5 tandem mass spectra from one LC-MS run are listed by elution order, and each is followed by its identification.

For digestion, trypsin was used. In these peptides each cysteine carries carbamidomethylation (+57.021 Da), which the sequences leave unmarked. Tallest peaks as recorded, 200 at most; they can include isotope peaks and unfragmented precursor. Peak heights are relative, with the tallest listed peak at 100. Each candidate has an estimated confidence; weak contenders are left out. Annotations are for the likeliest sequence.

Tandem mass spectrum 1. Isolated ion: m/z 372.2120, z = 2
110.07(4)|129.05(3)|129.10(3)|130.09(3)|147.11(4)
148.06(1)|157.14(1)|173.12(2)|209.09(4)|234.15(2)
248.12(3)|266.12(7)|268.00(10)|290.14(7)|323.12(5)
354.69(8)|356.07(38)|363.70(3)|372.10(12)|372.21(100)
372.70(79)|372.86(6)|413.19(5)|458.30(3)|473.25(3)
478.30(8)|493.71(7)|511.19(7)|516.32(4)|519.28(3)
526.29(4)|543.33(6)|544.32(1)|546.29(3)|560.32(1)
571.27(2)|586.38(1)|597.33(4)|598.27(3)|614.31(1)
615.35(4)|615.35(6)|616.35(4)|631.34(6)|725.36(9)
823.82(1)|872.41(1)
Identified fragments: y1+ +K (147.11), y4+ +FLA (478.30), y5+ +H (615.35), b3+ +GAH (266.12), b4+ +F (413.19), b5+ +L (526.29), y1-H2O+ (129.10), y1-NH3+ (130.09), b3-H2O+ (248.12), precursor-NH3++ (363.70), precursor++ (372.21), Imm-H (110.07), y5+ 13C (616.35)
Suggested sequence: GAHFLAK
Conf.: confident
Runners-up: none found
Modified residues: none
Monoisotopic mass: 742.4126 Da
Matched intensity: 38%
Bond coverage: 5 of 6

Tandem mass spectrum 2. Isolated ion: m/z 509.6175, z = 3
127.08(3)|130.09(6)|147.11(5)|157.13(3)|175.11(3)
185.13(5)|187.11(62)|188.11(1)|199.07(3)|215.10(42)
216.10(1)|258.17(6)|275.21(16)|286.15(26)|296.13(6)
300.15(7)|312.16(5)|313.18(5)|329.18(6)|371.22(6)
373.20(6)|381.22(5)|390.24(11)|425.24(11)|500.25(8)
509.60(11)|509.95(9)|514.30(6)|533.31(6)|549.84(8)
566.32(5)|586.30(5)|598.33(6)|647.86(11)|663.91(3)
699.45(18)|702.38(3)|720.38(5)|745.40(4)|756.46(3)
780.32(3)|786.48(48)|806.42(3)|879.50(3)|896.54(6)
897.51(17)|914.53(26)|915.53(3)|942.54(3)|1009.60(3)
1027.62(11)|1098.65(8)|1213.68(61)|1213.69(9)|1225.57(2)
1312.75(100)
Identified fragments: y1+ +K (147.11), y2+ +K (275.21), y3+ +D (390.24), y6+ +PLV (699.45), y7+ +S (786.48), y8+ +Q (914.53), y9+ +L (1027.62), y9++ (514.30), y10+ +A (1098.65), y10++ (549.84), y11+ +D (1213.68), y12+ +V (1312.75), b2+ +DV (215.10), y1-NH3+ (130.09), y3-NH3+ (373.20), y8-NH3+ (897.51), y9-H2O+ (1009.60), y11-H2O++ (598.33), y12-H2O++ (647.86), a2+ (187.11), int. AL-CO (157.13), int. AL (185.13), int. DAL (300.15), b2+ 13C (216.10), y8+ 13C (915.53)
Suggested sequence: DVVDALQSPLVDKK
Conf.: confident
Runners-up: none found
Modified residues: none
Monoisotopic mass: 1525.8352 Da
Matched intensity: 74%
Bond coverage: 10 of 13

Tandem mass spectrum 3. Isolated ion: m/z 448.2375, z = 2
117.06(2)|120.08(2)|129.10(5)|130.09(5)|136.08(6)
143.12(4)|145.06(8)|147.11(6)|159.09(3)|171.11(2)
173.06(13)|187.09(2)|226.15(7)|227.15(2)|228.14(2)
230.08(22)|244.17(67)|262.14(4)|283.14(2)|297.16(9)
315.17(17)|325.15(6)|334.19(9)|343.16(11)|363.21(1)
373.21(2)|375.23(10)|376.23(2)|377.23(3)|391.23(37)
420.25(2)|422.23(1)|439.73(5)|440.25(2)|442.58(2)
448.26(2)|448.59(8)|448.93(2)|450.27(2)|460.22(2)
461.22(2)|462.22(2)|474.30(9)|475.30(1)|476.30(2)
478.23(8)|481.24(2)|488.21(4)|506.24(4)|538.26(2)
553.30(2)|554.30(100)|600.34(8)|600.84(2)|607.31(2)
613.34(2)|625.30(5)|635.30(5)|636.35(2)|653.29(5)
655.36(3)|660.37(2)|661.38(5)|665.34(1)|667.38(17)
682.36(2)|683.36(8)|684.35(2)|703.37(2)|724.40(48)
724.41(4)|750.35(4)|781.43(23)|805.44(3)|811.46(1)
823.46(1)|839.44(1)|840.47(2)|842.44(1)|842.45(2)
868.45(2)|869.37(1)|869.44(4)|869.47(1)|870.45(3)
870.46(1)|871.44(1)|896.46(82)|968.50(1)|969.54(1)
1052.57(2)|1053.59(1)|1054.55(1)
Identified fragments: y1+ +K (147.11), y2+ +P (244.17), y3+ +F (391.23), y4+ +Y (554.30), y5+ +L (667.38), y6+ +G (724.40), y7+ +G (781.43), y1-H2O+ (129.10), y1-NH3+ (130.09), y2-H2O+ (226.15), b4-NH3+ (325.15), b5-NH3+ (488.21), precursor-NH3++ (439.73), int. GL-CO (143.12), int. GL (171.11), int. GGL (228.14), Imm-F (120.08), Imm-Y (136.08)
Suggested sequence: NGGLYFPK
Conf.: confident
Runners-up: none found
Modified residues: none
Monoisotopic mass: 894.4600 Da
Matched intensity: 50%
Bond coverage: 7 of 7

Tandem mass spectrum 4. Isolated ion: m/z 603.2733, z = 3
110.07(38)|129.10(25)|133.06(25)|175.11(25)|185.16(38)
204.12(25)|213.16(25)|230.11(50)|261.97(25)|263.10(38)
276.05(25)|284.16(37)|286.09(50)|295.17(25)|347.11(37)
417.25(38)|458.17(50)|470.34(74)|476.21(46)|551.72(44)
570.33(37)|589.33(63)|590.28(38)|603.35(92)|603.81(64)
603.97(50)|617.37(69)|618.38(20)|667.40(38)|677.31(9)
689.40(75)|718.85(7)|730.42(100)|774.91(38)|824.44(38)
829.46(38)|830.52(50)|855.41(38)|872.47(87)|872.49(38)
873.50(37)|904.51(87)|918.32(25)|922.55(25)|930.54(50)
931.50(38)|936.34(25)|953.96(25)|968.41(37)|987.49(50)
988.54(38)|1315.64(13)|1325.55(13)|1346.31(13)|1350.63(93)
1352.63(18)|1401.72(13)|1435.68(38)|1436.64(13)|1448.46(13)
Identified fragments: y3+ +LER (417.25), y5+ +SL (617.37), y8+ +PSA (872.49), y9+ +D (987.49), b2+ +WC (347.11), b7+ (936.34), y12-H2O+ (1315.64), b7-H2O+ (918.32), y5+ 13C (618.38)
Suggested sequence: WCQSMQDPSASLLER
Conf.: fairly confident
Runners-up: none found
Modified residues: only the fixed ones
Monoisotopic mass: 1806.8029 Da
Matched intensity: 13%
Bond coverage: 5 of 14

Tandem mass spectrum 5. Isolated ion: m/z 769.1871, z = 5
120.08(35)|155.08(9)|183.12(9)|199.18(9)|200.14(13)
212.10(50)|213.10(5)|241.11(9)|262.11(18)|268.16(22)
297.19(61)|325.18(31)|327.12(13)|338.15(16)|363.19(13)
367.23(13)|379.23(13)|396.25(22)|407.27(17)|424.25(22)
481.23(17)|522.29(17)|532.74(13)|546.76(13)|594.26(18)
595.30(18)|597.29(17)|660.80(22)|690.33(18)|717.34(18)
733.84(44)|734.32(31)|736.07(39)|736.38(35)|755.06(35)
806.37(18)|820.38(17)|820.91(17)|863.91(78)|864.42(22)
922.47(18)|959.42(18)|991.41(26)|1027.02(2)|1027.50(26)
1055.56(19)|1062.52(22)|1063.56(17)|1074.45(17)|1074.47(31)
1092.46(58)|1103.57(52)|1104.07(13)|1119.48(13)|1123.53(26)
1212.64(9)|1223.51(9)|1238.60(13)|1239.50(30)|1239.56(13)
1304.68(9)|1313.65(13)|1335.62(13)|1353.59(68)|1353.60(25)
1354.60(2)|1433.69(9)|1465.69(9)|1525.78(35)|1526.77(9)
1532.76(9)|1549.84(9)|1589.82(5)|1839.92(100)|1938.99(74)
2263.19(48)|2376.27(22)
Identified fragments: y3+ +LFK (407.27), y4+ +D (522.29), y10+ (1313.65), y12+ +PD (1525.78), y14++ +SN (863.91), y15+ +L (1839.92), y16+ +V (1938.99), y19++ +PGL (1103.57), y20+ +G (2263.19), y20+++ (755.06), y21+ +I (2376.27), b10+ (1092.46), b11+ +F (1239.56), b12+ +N (1353.59), b13++ +I (733.84), b10-H2O+ (1074.47), int. GPG (212.10), int. PGLV (367.23), int. GPG 13C (213.10), y19++ 13C (1104.07), b12+ 13C (1354.60)
Suggested sequence: DPNPMHIDATFNIIGPGLVLSNPDRPCHQIDLFK
Conf.: fairly confident
Runners-up: none found
Modified residues: only the fixed ones
Monoisotopic mass: 3840.9080 Da
Matched intensity: 44%
Bond coverage: 13 of 33